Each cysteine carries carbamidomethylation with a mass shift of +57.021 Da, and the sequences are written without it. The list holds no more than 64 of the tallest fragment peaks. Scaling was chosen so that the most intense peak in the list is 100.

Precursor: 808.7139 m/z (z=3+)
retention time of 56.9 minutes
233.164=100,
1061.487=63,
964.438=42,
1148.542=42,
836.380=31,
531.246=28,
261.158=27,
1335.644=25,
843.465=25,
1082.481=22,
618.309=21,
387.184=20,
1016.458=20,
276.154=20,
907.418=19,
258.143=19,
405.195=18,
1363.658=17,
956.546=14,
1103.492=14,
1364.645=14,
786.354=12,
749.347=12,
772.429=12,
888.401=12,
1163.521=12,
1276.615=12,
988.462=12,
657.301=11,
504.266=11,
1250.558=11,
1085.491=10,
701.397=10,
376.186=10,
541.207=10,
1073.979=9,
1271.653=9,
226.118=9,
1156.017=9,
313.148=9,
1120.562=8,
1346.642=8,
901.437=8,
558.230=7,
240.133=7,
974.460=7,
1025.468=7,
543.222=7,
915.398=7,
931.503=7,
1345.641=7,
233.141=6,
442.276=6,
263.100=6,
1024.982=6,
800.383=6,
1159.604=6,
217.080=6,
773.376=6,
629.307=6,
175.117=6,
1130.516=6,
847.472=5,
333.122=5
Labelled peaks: 217.080 int(DT); 226.118 int(PGA); 233.164 a(2); 258.143 y(2)-H2O; 261.158 b(2); 263.100 int(FD); 276.154 y(2); 313.148 int(QSP); 333.122 int(SMN); 376.186 b(3); 387.184 y(3)-H2O; 405.195 y(3); 504.266 y(4); 531.246 y(10)++; 558.230 int(PGASMN); 618.309 y(5); 749.347 y(6); 836.380 y(7); 847.472 b(7); 907.418 y(8); 964.438 y(9); 974.460 y(18)++; 1016.458 y(19)-NH3++; 1024.982 y(19)++; 1061.487 y(10); 1073.979 y(20)-NH3++; 1082.481 y(20)++; 1120.562 a(10); 1130.516 y(11)-H2O; 1148.542 b(10); 1156.017 y(21)++; 1276.615 b(11); 1335.644 a(12); 1345.641 b(12)-H2O; 1346.642 b(12)-NH3; 1363.658 b(12)
Top hit: IFDTTLRDGEQSPGASMNVEEK
Match confidence: confident, 99%
Elemental formula: C101H162N28O39S | Mass error: -3.1 ppm | Matched intensity: 71% | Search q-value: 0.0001 | From protein: 2-isopropylmalate synthase (leuA, A0A0K2G8K3) | Protein positions: 7-28 | Protein's organism: Nitrospira moscoviensis

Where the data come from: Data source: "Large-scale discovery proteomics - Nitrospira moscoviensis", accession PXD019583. The sample derives from Nitrospira moscoviensis. Sample conditions: run type: fraction series; strain: M-1; genome: NZ_CP011801.1; material: cells; medium: NOB mineral salts medium with nitrite; setting: membrane bioreactor, steady state; extract: soluble protein fraction, high pH reversed-phase fractionated; fraction: high pH fraction 4. Digestion of the proteins employed trypsin. Acquired on Q Exactive.